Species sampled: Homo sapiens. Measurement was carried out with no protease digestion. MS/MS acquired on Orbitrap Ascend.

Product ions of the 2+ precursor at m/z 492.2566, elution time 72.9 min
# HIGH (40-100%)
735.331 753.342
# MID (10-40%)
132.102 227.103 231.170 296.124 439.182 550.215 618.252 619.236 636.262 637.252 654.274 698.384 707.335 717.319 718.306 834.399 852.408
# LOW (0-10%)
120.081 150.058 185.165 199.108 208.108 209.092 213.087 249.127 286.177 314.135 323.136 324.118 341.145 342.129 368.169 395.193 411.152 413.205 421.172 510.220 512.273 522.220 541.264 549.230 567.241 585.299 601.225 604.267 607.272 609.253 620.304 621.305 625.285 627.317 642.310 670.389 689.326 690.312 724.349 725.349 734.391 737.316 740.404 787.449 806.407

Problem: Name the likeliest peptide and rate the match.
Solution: QPDPESVVL - confident

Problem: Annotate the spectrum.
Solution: 132.10 (y1+), 199.11 (int PE-CO), 208.11 (b2-H2O+), 209.09 (b2-NH3+), 213.09 (int PD), 227.10 (int PE), 231.17 (y2+), 286.18 (int SVV), 296.12 (int PES-H2O), 314.14 (int PES), 323.14 (b3-H2O+), 324.12 (b3-NH3+), 341.15 (b3+), 342.13 (int DPE), 413.21 (int PESV), 421.17 (b4-NH3+), 439.18 (int PDPE), 512.27 (int PESVV), 549.23 (b5-H2O+), 550.22 (b5-NH3+), 567.24 (b5+), 625.29 (int PDPESV), 636.26 (b6-H2O+), 637.25 (b6-NH3+), 654.27 (b6+), 725.35 (a7+), 735.33 (b7-H2O+), 753.34 (b7+), 834.40 (b8-H2O+), 852.41 (b8+)

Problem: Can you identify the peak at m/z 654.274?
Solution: m/z 654.274 is assigned as b6+, that is, the first 6 residues (QPDPES), charge 1+.

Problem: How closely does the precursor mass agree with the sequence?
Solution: Theory gives m/z 492.2558; the error is then +1.5 ppm.

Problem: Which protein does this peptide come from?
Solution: SEC23-interacting protein (SEC23IP, Q9Y6Y8), residues 304 to 312.

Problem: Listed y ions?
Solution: y1 and y2.